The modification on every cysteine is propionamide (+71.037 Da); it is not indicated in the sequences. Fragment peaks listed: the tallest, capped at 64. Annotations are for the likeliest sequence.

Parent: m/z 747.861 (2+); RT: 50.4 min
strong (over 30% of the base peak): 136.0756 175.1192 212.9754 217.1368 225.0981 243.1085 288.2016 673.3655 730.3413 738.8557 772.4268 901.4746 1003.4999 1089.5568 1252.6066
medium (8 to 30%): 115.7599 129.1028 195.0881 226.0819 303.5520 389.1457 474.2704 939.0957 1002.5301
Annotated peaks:
imm. Y 136.0756
y1 175.1192
b2-H2O 225.0981
b2-NH3 226.0819
b2 243.1085
b3-NH3 389.1457
y6 673.3655
parent-H2O 2+ 738.8557
y7 772.4268
y8 901.4746
y9 1002.5301
y10 1089.5568
y11 1252.6066
Candidate: QNYSTEVEAAINR (prob. 99%)
Modifications: none
Chemical formula: C62H99N19O24
Theoretical neutral mass: 1493.7110 Da
Bonds covered: 7 of 12
Source protein: Ferritin (A0A3Q1MM35)
Location: 7-19
Taxon: Bos taurus
Measured neutral mass: 1493.707 Da
Residues the ladder does not order: Q1-N2, E8-N12

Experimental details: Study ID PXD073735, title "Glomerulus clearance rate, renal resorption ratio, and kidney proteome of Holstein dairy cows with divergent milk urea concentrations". The biological source of the sample is Bos taurus. Sample conditions: strain: German Holstein; material: kidney cortex and medulla; medium: total mixed ration, 15% crude protein. Enzyme: trypsin. Instrument = Q Exactive HF.